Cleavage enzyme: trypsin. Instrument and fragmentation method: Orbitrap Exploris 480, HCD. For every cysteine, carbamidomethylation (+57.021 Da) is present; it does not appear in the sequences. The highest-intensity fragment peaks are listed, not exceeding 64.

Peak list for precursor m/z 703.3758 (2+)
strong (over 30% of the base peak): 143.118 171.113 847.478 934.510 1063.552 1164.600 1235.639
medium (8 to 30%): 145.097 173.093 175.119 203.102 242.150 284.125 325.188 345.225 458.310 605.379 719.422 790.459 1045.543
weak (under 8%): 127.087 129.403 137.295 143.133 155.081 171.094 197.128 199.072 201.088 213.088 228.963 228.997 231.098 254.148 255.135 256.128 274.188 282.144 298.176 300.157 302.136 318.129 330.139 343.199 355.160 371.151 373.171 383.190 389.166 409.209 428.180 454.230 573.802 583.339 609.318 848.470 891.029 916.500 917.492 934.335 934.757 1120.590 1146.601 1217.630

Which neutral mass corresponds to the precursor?
1404.737 Da, obtained as 2 × (m/z − 1.00728).

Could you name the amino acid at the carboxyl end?
Arginine [R].

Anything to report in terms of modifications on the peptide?
Modifications to report: none.

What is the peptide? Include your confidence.
AVATESGANFIAVR
Confidence: confident

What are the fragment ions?
mz,ion
175.12,y1
274.19,y2
345.23,y3
458.31,y4
605.38,y5
719.42,y6
790.46,y7
847.48,y8
934.51,y9
1063.55,y10
1164.60,y11
1235.64,y12
171.11,b2
242.15,b3
343.20,b4
916.50,y9-H2O
917.49,y9-NH3
1045.54,y10-H2O
1146.60,y11-H2O
573.80,y11-H2O^2
1217.63,y12-H2O
609.32,y12-H2O^2
325.19,b4-H2O
454.23,b5-H2O
143.12,a2
145.10,internal-AT-CO
155.08,internal-AT-H2O
173.09,internal-AT
203.10,internal-TE-CO
213.09,internal-TE-H2O
231.10,internal-TE
284.13,internal-ATE-H2O
302.14,internal-ATE
318.13,internal-TES
330.14,internal-SGAN
389.17,internal-ATES

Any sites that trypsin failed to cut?
Missed sites: 0.

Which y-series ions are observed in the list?
y1, y2, y3, y4, y5, y6, y7, y8, y9, y10, y11 and y12.

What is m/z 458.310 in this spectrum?
m/z 458.310 is assigned as y4, that is, the last 4 residues (IAVR), charge 1+.